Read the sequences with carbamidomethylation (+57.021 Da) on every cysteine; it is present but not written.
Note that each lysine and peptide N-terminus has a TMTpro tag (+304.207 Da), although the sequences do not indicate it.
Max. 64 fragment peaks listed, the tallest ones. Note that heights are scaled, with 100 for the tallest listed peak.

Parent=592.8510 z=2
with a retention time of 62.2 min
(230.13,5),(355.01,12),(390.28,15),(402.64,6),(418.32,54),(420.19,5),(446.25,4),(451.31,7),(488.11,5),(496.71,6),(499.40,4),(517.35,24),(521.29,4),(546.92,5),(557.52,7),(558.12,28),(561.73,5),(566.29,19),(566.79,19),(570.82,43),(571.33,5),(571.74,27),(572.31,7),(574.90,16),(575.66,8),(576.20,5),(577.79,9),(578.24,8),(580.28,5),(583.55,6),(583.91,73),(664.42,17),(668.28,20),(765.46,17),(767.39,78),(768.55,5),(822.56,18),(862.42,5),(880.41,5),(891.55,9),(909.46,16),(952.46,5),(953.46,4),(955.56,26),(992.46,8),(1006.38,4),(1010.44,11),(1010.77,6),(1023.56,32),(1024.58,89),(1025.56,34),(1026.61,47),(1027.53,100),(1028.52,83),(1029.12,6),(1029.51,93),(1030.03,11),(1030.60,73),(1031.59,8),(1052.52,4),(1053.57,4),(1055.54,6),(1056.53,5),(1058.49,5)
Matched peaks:
* 420.19 = y4
* 521.29 = y5
* 668.28 = y6
* 767.39 = y7
* 418.32 = b1
* 517.35 = b2
* 664.42 = b3
* 765.46 = b4
* 822.56 = b5
* 909.46 = b6
* 1010.44 = b7
* 499.40 = b2-H2O
* 891.55 = b6-H2O
* 992.46 = b7-H2O
* 390.28 = a1
* 583.91 = prec-H2O++
* 768.55 = y7 isotope
Rank 1: IVFTGSTR
Certainty: 0.99
Mods: only the fixed ones | Molecular formula: C47[13C]7H90N12[15N]2O15 | Theoretical neutral mass: 1183.6886 Da | Bonds covered: 7 of 7

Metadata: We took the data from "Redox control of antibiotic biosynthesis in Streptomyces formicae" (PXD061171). Source organism: Streptomyces formicae. Digestion protease: trypsin. Fragment spectra were generated by CID and measured on Orbitrap Eclipse. Fragments were measured at unit resolution, so match them within 0.5 m/z.